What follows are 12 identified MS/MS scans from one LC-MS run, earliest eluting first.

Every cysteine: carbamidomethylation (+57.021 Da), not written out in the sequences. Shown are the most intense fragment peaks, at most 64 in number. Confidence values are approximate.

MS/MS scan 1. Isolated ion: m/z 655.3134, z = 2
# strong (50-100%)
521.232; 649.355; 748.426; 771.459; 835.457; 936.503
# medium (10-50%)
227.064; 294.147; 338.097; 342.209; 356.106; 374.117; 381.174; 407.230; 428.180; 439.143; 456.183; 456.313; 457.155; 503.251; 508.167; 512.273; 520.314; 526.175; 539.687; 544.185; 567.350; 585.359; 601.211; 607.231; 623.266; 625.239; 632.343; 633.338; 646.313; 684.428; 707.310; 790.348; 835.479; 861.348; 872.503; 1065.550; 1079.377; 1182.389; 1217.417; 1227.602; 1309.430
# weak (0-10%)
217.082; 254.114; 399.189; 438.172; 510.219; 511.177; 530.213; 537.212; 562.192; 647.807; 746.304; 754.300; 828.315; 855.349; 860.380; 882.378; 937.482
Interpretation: EDETSVELIM(ox)K (confidence 99%)
Formula: C54H92N12O23S
Calculated mass: 1308.6119 Da
Matched intensity: 50%
Protein: Uncharacterized protein (GSONMT00012332001, A0A060YH37)
Order taken from the database: E1-D2, M10-K11
Explained peaks: y2 = 294.147, y3 = 407.230, y4 = 520.314, y5 = 649.355, y6 = 748.426, y7 = 835.457, y8 = 936.503, y9 = 1065.550, b3 = 374.117, b5 = 562.192, y4-CH4SO = 456.313, y5-CH4SO = 585.359, y6-CH4SO = 684.428, y7-CH4SO = 771.459, y8-CH4SO = 872.503, b2-H2O = 227.064, b3-H2O = 356.106, b4-H2O = 457.155, b5-H2O = 544.185, a2 = 217.082, internal ELIM(ox) = 503.251

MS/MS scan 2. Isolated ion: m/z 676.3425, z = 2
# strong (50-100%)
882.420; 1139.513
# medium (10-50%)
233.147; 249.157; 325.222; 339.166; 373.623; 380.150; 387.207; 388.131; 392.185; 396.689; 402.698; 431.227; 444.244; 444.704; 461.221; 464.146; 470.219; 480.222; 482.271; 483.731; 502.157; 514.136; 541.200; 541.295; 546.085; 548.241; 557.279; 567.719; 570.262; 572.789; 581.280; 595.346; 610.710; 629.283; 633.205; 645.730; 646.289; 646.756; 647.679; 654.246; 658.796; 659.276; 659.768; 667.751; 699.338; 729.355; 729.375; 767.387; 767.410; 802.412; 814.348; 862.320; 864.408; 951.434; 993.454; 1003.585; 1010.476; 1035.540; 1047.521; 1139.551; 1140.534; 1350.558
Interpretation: VIEQDGDSFTIK (confidence 90%)
Formula: C59H94N14O22
Calculated mass: 1350.6667 Da
Matched intensity: 31%
Order taken from the database: V1-I2, G6-D7, S8-K12
Explained peaks: y5 = 595.346, y7 = 767.387, y8 = 882.420, y9 = 1010.476, y10 = 1139.513, y10++ = 570.262, y8-H2O = 864.408, y9-NH3 = 993.454

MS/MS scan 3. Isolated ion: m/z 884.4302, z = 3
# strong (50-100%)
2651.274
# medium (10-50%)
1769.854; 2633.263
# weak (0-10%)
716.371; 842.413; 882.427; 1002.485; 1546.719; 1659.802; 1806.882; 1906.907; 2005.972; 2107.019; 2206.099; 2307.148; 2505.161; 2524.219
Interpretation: EGASTVTVHSPSGAQHLFEVNQNNK (confidence 90%)
Formula: C112H175N35O40
Calculated mass: 2650.2736 Da
Matched intensity: 90%
Order taken from the database: E1-S4, S10-H16, V20-N24
Explained peaks: y6 = 716.371, y16 = 1769.854, y17 = 1906.907, y18 = 2005.972, y19 = 2107.019, y20 = 2206.099, y21 = 2307.148, b9 = 882.427, b16 = 1546.719, b17 = 1659.802, b18 = 1806.882, b24 = 2505.161, parent = 2651.274

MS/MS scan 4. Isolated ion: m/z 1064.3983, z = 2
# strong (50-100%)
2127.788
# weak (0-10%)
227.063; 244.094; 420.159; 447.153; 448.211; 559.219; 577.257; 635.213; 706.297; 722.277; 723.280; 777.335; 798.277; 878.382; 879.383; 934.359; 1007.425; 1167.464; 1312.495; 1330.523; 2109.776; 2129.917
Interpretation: MEDAGMYYCETAEEGTDR (confidence 99%)
Formula: C85H126N22O36S3
Calculated mass: 2126.7867 Da
Matched intensity: 92%
Protein: Serpin peptidase inhibitor, clade G (C1 inhibitor), member 1 (LOC100135924, A0A8K9XK11)
Order taken from the database: M1-E2, D3-A4, G5-M6, G15-R18
Explained peaks: y4 = 448.211, y5 = 577.257, y6 = 706.297, y7 = 777.335, y8 = 878.382, y9 = 1007.425, y10 = 1167.464, y11 = 1330.523, y16++ = 934.359, b4 = 447.153, b6 = 635.213, b7 = 798.277, y11-H2O = 1312.495, parent = 2127.788, internal DAG = 244.094, y8 M+1 = 879.383

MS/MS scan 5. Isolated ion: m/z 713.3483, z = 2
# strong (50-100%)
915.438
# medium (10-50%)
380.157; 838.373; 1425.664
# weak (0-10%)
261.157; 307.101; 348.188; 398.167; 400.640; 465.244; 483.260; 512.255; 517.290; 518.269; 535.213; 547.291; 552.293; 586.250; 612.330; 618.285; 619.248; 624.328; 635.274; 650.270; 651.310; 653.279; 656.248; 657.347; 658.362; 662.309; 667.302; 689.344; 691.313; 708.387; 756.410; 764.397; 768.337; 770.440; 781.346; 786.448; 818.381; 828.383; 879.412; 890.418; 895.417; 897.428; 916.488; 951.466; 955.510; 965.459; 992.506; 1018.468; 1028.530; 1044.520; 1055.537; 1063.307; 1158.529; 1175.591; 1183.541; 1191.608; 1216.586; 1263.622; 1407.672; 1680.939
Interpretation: YSFLPEGDEGALK (confidence 99%)
Formula: C65H96N14O22
Calculated mass: 1424.6824 Da
Matched intensity: 44%
Order taken from the database: Y1-S2, G7-D8, E9-K13
Explained peaks: y5 = 517.290, y7 = 689.344, y8 = 818.381, y9 = 915.438, y10 = 1028.530, y11 = 1175.591, b3 = 398.167, y9-H2O = 897.428, b3-H2O = 380.157, internal FL = 261.157, internal SFL = 348.188

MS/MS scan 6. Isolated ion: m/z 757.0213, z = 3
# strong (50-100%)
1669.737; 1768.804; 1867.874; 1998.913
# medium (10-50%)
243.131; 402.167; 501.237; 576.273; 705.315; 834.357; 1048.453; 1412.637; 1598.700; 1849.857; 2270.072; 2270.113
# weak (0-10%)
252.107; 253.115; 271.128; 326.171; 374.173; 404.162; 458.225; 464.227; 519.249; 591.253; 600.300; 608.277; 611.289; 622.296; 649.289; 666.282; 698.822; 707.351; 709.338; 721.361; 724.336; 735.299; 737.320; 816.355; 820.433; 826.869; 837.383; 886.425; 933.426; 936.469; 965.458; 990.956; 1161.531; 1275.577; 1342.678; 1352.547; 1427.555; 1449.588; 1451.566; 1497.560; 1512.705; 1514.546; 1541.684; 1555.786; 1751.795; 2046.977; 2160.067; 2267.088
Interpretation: DLM(ox)VVAGEYNIDVEEGSEQR (confidence 90%)
Formula: C94H149N25O38S
Calculated mass: 2268.0216 Da
Matched intensity: 14%
Order taken from the database: D1-Y9, S17-R20
Explained peaks: y4 = 519.249, y5 = 576.273, y6 = 705.315, y7 = 834.357, y8 = 933.426, y9 = 1048.453, y10 = 1161.531, y11 = 1275.577, y4-H2O = 501.237, y7-H2O = 816.355

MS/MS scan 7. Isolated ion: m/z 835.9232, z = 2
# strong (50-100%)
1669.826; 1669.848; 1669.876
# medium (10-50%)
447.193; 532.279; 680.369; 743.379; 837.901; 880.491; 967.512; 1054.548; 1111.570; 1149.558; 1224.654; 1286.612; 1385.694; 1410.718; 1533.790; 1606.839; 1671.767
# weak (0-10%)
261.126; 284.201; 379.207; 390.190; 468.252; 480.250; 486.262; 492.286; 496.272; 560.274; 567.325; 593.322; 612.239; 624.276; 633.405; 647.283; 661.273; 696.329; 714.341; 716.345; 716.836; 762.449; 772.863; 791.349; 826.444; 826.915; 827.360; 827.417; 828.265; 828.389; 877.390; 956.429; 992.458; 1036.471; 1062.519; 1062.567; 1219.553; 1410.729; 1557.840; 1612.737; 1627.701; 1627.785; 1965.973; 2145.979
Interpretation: M(ox)IGELGSSSISTLGFR (confidence 99%)
Formula: C71H119N19O25S
Calculated mass: 1669.8345 Da
Matched intensity: 27%
Order taken from the database: M1-I2, G3-E4, S9-I10, S11-T12, G14-R16
Explained peaks: y3 = 379.207, y4 = 492.286, y6 = 680.369, y8 = 880.491, y9 = 967.512, y10 = 1054.548, y11 = 1111.570, y12 = 1224.654, y14 = 1410.718, b2 = 261.126, b4 = 447.193, b5 = 560.274, b5-CH4SO = 496.272, a5 = 532.279, parent-H2O++ = 826.915, parent-H2O++ M+1 = 827.417

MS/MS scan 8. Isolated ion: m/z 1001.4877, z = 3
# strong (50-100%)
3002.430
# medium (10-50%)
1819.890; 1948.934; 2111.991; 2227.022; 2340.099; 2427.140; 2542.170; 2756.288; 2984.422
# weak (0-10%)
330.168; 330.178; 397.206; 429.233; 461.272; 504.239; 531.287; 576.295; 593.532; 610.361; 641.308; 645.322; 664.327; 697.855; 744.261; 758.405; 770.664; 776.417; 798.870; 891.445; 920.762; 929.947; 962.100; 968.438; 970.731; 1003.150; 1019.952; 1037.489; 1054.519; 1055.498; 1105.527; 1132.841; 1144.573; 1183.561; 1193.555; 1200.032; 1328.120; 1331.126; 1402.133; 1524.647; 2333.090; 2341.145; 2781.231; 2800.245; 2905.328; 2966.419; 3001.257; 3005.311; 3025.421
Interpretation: VFTLDSLDYEPEAGAIHPGGSTAAVGGADGK (confidence 90%)
Formula: C131H200N34O47
Calculated mass: 3001.4305 Da
Matched intensity: 74%
Order taken from the database: V1-F2, P11-A15, P18-V25, G26-K31
Explained peaks: y6 = 504.239, y14 = 1144.573, y15++ = 641.308, y16++ = 697.855, y21 = 1819.890, y22 = 1948.934, y23 = 2111.991, y24 = 2227.022, y25 = 2340.099, y26 = 2427.140, y27 = 2542.170, y28++ = 1328.120, y29 = 2756.288, b4 = 461.272, b5 = 576.295, b7 = 776.417, b8 = 891.445, b9 = 1054.519, b10 = 1183.561, b17++ = 929.947, b3-H2O = 330.178, b6-H2O = 645.322, b7-H2O = 758.405, parent = 3002.430, internal LDSL = 429.233

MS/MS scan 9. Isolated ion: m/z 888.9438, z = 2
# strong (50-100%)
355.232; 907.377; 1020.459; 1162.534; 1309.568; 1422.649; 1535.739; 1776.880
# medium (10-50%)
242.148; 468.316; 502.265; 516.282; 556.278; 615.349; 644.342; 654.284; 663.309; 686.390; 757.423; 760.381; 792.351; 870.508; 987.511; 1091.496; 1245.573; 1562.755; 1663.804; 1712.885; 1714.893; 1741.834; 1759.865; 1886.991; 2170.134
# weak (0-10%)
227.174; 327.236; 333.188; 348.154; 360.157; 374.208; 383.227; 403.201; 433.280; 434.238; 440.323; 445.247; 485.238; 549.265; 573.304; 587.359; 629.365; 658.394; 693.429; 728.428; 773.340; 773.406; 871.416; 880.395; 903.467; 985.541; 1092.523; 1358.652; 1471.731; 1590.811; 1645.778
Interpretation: LQIIM(ox)AALDENDTWK (confidence 99%)
Formula: C78H125N19O26S
Calculated mass: 1775.8764 Da
Matched intensity: 73%
Order taken from the database: W14-K15
Explained peaks: y2 = 333.188, y3 = 434.238, y4 = 549.265, y5 = 663.309, y6 = 792.351, y7 = 907.377, y8 = 1020.459, y9 = 1091.496, y10 = 1162.534, y11 = 1309.568, y12 = 1422.649, y13 = 1535.739, y14 = 1663.804, b2 = 242.148, b3 = 355.232, b4 = 468.316, b5 = 615.349, b6 = 686.390, b7 = 757.423, b8 = 870.508, b9 = 985.541, y11-CH4SO = 1245.573, y12-CH4SO = 1358.652, y13-CH4SO = 1471.731, y14-H2O = 1645.778, b7-CH4SO = 693.429, a3 = 327.236, a4 = 440.323, a5 = 587.359, a6 = 658.394, parent = 1776.880, internal II = 227.174, internal IIM(ox) = 374.208, internal IM(ox)AA = 403.201, internal IIM(ox)A = 445.247, internal QIIM(ox) = 502.265

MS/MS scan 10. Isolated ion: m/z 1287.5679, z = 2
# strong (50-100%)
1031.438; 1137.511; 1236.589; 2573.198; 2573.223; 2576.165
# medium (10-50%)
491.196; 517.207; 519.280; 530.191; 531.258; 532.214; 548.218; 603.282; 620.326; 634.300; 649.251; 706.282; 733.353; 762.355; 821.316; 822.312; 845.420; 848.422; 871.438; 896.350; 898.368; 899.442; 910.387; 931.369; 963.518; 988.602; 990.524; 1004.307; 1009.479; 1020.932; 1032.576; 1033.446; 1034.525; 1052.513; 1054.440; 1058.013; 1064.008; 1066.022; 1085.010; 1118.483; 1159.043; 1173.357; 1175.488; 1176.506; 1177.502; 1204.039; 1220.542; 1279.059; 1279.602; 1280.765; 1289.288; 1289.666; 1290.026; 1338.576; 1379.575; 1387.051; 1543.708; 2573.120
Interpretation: EYLTLCEVEVYGSPLDGTGPTCN (confidence 99%)
Formula: C110H168N26O41S2
Calculated mass: 2573.1302 Da
Matched intensity: 30%
Order taken from the database: E1-L5, C6-E9, P14-L15, P20-N23
Explained peaks: y4 = 491.196, y5 = 548.218, y6 = 649.251, y7 = 706.282, y8 = 821.316, y10 = 1031.438, y11 = 1118.483, y12 = 1175.488, y13 = 1338.576, b5 = 620.326, b9 = 1137.511, b10 = 1236.589, b13 = 1543.708, b6-H2O = 762.355, parent-NH3++ = 1279.059

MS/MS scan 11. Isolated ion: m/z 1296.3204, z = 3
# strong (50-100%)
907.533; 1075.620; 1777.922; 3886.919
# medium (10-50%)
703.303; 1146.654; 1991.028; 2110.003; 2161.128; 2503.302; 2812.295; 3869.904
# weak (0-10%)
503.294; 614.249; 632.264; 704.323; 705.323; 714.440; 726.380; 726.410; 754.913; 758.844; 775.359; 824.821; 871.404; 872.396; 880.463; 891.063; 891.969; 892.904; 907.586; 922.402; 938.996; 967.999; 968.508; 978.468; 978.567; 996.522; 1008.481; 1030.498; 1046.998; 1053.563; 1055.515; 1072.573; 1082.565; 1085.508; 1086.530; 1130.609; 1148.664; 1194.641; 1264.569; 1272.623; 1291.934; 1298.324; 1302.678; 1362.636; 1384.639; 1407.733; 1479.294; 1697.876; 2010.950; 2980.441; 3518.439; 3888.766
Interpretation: QYSDPIAM(ox)YSLVDQVGLGGVPGDGFSAAPAPPPIQTVR (confidence 90%)
Formula: C174H268N44O55S
Calculated mass: 3885.9247 Da
Matched intensity: 75%
Protein: Alpha-2-macroglobulin-like (LOC118936592, A0A8C7WD40)
Order taken from the database: Q1-I6, Y9-V12, G16-L17, P21-D23, F25-A27, P31-I34, Q35-R38
Explained peaks: y4 = 503.294, y8 = 907.533, y9 = 978.567, y10 = 1075.620, y11 = 1146.654, y14++ = 726.410, y15++ = 754.913, y18 = 1777.922, y19++ = 938.996, y21 = 1991.028, y23 = 2161.128, y24++ = 1130.609, y25++ = 1194.641, y26 = 2503.302, b6 = 704.323, b7 = 775.359, b8 = 922.402, b12 = 1384.639, b19 = 2010.950, b20 = 2110.003, b28 = 2812.295, b30 = 2980.441, y18-H2O++ = 880.463, y23-NH3++ = 1072.573, parent = 3886.919

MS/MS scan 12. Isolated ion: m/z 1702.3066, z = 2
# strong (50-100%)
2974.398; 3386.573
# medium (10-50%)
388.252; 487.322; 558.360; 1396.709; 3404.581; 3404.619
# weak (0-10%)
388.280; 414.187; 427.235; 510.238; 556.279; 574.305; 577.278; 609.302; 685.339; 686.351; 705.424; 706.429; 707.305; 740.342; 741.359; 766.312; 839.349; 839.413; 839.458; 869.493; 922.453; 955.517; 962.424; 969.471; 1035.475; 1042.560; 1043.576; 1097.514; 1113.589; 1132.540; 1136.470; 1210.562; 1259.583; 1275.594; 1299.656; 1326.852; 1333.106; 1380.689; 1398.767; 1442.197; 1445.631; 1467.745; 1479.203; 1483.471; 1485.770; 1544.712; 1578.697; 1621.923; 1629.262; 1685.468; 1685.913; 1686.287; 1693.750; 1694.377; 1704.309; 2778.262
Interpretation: CGLVPVMVEQYDAVQCSAPGEASSYFAVAVAK (confidence 90%)
Formula: C149H231N37O48S3
Calculated mass: 3402.5934 Da
Matched intensity: 46%
Order taken from the database: C1-V4, P5-V6, M7-S17, G20-E21, S24-Y25, A29-K32
Explained peaks: y4 = 388.252, y5 = 487.322, y6 = 558.360, y7 = 705.424, y9 = 955.517, y10 = 1042.560, y11 = 1113.589, y13 = 1299.656, y14 = 1396.709, y15 = 1467.745, y26 = 2778.262, y28 = 2974.398, b11-NH3 = 1259.583, b13-NH3 = 1445.631, b14-NH3 = 1544.712, internal VPVM = 427.235, internal PVMVE = 556.279

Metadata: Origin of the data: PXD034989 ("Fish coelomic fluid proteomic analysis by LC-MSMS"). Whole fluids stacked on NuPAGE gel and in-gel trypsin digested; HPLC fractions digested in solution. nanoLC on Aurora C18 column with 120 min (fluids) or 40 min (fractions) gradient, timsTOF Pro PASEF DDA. Proteins were digested with trypsin. Run on timsTOF Pro.